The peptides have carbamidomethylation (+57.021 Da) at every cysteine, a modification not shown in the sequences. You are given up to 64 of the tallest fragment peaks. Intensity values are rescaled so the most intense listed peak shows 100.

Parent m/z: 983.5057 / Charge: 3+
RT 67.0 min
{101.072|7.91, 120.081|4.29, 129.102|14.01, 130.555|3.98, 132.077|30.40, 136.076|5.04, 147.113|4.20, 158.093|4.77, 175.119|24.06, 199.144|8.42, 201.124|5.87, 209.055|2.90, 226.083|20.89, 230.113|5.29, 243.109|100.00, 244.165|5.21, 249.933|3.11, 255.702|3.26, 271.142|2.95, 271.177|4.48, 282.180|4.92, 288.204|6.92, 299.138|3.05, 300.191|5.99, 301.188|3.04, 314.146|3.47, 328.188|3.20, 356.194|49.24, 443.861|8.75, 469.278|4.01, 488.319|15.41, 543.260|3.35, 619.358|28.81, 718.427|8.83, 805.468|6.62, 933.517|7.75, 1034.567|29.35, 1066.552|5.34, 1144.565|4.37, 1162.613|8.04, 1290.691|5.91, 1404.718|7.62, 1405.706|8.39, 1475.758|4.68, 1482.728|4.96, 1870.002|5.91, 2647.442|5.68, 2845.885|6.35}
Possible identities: {"NQILTQSGTAM[Oxidation]LAQANQQTQSVMSLLR": "99%"}
Formula: C121H210N38O43S2
Calculated mass: 2947.4855 Da
Explained intensity: 70%
Cleavages seen: 15 of 26
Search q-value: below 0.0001
From protein: Flagellin (HMPREF9195_01236, A0AA87NQR5)
Location: 260-286
Neutral mass: 2947.495 Da
Marked peaks: 243.11 (b2), 356.19 (b3), 1034.57 (y9), 619.36 (y5), 175.12 (y1), 226.08 (b2-NH3), 488.32 (y4), 718.43 (y6), 1162.61 (y10), 101.07 (Q immonium), 933.52 (y8), 1404.72 (y12), 288.20 (y2), 805.47 (y7), 1290.69 (y11), 201.12 (internal-SL), 230.11 (internal-TQ), 158.09 (y1-NH3), 1475.76 (y13), 271.18 (y2-NH3), 469.28 (b4), 314.15 (internal-QAN), 271.14 (internal-AQA)

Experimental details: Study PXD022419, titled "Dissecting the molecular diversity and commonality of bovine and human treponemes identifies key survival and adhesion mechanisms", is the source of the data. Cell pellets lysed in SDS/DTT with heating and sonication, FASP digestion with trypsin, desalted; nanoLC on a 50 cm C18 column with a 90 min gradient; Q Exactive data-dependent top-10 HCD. Sample conditions: material: cell pellet. Digest: trypsin. Spectra from Q Exactive.